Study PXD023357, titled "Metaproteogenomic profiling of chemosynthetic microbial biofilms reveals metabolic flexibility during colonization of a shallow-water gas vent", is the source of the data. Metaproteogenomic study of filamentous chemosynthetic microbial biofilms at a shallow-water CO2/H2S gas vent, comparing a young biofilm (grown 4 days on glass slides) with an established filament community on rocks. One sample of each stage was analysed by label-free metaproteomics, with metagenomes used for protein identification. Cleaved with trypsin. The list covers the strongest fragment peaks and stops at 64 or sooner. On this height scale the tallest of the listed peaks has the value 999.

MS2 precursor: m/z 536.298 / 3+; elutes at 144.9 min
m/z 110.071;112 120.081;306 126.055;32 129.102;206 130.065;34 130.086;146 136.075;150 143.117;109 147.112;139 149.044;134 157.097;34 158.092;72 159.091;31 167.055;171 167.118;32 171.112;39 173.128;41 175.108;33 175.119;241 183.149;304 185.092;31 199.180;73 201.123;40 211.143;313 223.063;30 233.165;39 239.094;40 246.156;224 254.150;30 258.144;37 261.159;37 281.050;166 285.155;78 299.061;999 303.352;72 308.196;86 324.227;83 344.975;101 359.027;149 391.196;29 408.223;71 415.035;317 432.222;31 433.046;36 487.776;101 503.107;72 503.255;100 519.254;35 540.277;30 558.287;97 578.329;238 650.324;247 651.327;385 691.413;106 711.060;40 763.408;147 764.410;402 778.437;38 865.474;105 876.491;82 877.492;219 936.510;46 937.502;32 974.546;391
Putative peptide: TTAVNALASSLGLNFK
Posterior probability: 99%
Elemental formula: C71H119N19O23 | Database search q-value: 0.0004 | Neutral mass: 1605.872 Da
Annotated peaks:
| m/z | ion |
|---|---|
| 120.081 | Imm-F |
| 129.102 | y1-H2O |
| 130.086 | y1-NH3 |
| 147.112 | y1 |
| 175.108 | a2 |
| 185.092 | b2-H2O |
| 261.159 | y4++ |
| 391.196 | y3-NH3 |
| 408.223 | y3 |
| 540.277 | b6-H2O |
| 558.287 | b6 |
| 578.329 | y5 |
| 691.413 | y6 |
| 778.437 | y7 |
| 865.474 | y8 |
| 936.510 | y9 |